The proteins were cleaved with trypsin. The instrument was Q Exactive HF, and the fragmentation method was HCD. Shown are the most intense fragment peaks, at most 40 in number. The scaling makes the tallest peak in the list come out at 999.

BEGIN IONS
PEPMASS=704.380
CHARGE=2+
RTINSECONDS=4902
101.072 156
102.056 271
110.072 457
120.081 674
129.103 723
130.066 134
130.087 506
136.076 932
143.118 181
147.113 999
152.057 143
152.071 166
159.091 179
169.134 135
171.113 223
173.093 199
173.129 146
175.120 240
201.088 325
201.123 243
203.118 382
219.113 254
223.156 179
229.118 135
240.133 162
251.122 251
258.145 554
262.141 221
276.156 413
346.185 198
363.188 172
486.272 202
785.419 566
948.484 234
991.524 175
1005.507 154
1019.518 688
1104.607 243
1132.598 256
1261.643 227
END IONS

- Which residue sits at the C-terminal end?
  K, that is, lysine.

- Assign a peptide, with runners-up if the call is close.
  RTLDVAEYAIEK (99%)

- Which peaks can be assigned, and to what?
  102.056 = imm. E, 129.103 = y1-18, 130.087 = y1-17, 136.076 = imm. Y, 143.118 = VA-28 internal, 147.113 = y1, 171.113 = VA internal, 173.093 = AE-28 internal, 201.088 = AE internal, 201.123 = LD-28 internal, 229.118 = LD internal, 258.145 = y2-18, 276.156 = y2, 486.272 = b4, 785.419 = b7, 948.484 = b8, 991.524 = a9, 1019.518 = b9, 1104.607 = a10, 1132.598 = b10, 1261.643 = b11

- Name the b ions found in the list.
  b4, b7, b8, b9, b10 and b11.